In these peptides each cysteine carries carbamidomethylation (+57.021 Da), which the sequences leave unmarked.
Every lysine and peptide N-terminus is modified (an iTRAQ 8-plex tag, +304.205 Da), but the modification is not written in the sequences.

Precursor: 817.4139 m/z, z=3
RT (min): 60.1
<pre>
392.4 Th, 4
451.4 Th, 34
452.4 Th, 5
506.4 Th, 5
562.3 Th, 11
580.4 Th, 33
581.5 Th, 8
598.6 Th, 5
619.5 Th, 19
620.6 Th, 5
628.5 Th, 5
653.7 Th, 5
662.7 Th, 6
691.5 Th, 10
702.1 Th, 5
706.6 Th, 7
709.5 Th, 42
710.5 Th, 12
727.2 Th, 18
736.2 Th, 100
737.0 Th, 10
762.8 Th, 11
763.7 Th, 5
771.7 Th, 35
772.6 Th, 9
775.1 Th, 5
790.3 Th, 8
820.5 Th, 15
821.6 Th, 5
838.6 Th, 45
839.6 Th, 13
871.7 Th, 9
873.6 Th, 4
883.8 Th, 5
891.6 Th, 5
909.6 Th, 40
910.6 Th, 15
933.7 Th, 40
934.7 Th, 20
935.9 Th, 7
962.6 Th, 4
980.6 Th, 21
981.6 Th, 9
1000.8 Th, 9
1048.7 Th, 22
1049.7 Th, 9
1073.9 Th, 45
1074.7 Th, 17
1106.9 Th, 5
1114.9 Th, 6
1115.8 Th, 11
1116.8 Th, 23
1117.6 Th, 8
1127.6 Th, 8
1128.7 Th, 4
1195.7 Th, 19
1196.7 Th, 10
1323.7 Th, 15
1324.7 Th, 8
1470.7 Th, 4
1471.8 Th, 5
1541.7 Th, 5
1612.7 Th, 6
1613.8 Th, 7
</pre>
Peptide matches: {"SNLSNIDFQM(+15.99)AAEEEK": 0.99}
Modifications: oxidation on M10
Error: -2.3 ppm
Intensity explained: 78%
Cleavages seen: 15 of 15
Neutral mass: 2449.220 Da
Fragment ions:
392.4,b1
451.4,y1
452.4,y1 M+1
506.4,b2
580.4,y2
581.5,y2 M+1
598.6,b8 2+
619.5,b3
620.6,b3 M+1
628.5,y8 2+
662.7,b9 2+
691.5,y3-H2O
702.1,y9 2+
706.6,b4
709.5,y3
710.5,y3 M+1
727.2,b10-H2O 2+
736.2,b10 2+
771.7,b11 2+
820.5,b5
838.6,y4
839.6,y4 M+1
871.7,b13 2+
891.6,y5-H2O
909.6,y5
910.6,y5 M+1
933.7,b6
934.7,b6 M+1
935.9,b14 2+
962.6,y6-H2O
980.6,y6
981.6,y6 M+1
1000.8,b15 2+
1048.7,b7
1049.7,b7 M+1
1127.6,y7
1128.7,y7 M+1
1195.7,b8
1196.7,b8 M+1
1323.7,b9
1324.7,b9 M+1
1470.7,b10
1471.8,b10 M+1
1541.7,b11

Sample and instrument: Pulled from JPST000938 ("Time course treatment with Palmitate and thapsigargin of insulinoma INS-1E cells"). The origin of the sample is Rattus rattus. Sample conditions: material: INS-1E insulinoma cells; strain: INS-1E. Protease: trypsin. The mass spectrometer used was LTQ Orbitrap Velos, with CID as the fragmentation method. MS2 resolution: low (0.5 m/z tolerance).